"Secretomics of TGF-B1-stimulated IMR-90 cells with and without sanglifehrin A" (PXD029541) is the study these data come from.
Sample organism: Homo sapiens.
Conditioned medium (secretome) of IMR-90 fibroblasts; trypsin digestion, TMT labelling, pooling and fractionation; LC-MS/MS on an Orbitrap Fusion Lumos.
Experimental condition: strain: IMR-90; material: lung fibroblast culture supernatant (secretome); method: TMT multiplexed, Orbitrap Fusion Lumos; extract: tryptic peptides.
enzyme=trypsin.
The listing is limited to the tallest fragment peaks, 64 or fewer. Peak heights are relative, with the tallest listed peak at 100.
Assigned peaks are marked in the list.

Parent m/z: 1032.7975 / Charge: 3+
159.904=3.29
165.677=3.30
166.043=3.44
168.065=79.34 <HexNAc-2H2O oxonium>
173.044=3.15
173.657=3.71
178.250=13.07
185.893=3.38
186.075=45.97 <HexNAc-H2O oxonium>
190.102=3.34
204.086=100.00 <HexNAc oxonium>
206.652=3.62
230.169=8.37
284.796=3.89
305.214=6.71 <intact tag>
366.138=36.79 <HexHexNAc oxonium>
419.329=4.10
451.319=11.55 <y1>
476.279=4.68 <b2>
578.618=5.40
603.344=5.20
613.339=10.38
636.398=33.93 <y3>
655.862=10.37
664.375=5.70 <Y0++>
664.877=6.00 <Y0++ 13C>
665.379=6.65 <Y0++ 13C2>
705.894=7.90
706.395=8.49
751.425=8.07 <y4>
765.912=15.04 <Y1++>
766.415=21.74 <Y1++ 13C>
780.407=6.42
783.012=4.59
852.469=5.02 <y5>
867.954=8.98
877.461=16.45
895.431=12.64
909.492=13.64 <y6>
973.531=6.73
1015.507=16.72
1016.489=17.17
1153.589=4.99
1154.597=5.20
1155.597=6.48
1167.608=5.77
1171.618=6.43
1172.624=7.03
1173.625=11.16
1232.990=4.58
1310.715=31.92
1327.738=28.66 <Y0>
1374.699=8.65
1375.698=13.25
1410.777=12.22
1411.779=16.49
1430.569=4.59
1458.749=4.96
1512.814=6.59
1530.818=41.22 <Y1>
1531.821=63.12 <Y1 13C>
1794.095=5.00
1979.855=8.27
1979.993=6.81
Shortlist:
* (+304.21)-NGTDGQK(+304.21) with an N-glycan of about 1769 Da, composition not settled: 90%
Observed mass: 3095.371 Da